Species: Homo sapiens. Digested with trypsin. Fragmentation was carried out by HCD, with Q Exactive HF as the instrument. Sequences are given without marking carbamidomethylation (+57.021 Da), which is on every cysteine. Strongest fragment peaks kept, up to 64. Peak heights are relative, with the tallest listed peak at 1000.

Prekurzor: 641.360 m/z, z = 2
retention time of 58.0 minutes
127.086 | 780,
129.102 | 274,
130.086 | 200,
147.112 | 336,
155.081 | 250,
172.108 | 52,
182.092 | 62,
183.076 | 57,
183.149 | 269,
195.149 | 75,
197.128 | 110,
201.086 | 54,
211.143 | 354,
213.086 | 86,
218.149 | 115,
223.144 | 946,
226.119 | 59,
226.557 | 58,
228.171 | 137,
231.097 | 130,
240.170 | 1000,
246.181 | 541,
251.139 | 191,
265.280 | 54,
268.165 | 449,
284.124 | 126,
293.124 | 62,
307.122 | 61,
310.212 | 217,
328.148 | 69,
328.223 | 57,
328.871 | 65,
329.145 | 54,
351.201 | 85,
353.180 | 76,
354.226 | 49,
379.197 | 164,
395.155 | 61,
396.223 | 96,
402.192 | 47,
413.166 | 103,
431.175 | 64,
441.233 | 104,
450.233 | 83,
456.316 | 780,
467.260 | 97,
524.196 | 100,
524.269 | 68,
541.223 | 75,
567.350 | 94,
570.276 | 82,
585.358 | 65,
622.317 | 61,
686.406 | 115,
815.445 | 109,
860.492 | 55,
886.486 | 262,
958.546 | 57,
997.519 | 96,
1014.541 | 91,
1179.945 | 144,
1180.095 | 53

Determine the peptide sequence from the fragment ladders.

The precursor at m/z 641.360, charge 2+, has a neutral mass of 1280.705 Da.

y ladder, read from the C-terminal end, beginning with water plus a proton (19.018):
y1 147.112: +128.094 = K
y2 246.181: +99.069 = V
y4 456.316: +210.135 = a gap that may be L/I + P (this step gives no order)
y5 585.358: +129.042 = E
y6 686.406: +101.048 = T
y7 815.445: +129.039 = E
y8 886.486: +71.041 = A
y9 1014.541: +128.055 = Q
From the last y ion to the intact peptide (MH+): 267.17 = a stretch that the mass alone does not identify

b ladder, starting at 1.007 for a proton, read from the N-terminus:
b 155.081: +154.074 = a gap that may be G + P (this step gives no order)
b 268.165: +113.084 = L/I
b 396.223: +128.058 = Q
b 467.260: +71.037 = A

The steps fix [154.074]LQAETE[210.135]VK, where a mass stands for residues that they leave open. Mass does not tell L from I, so L stands for either.

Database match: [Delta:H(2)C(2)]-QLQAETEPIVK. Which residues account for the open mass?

Gap 154.074 -> [Delta:H(2)C(2)]-Q (154.074)
Gap 210.135 -> PI (210.137)
Its calculated mass is 1280.698 Da, and the precursor gives 1280.705.

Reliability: fairly confident, 85%
Ion assignments: 127.086 (a1) | 129.102 (y1-H2O) | 130.086 (y1-NH3) | 147.112 (y1) | 155.081 (b1) | 183.076 (internal-AE-H2O) | 183.149 (internal-PI-CO) | 201.086 (internal-AE) | 211.143 (internal-PI) | 213.086 (internal-ET-H2O) | 228.171 (y2-H2O) | 231.097 (internal-ET) | 240.170 (a2) | 246.181 (y2) | 251.139 (b2-NH3) | 268.165 (b2) | 310.212 (internal-PIV) | 328.148 (internal-TEP) | 329.145 (internal-QAE) | 379.197 (b3-NH3) | 396.223 (b3) | 431.175 (internal-AETE) | 441.233 (internal-TEPI) | 450.233 (b4-NH3) | 456.316 (y4) | 467.260 (b4) | 567.350 (y5-H2O) | 585.358 (y5) | 686.406 (y6) | 815.445 (y7) | 886.486 (y8) | 997.519 (y9-NH3) | 1014.541 (y9)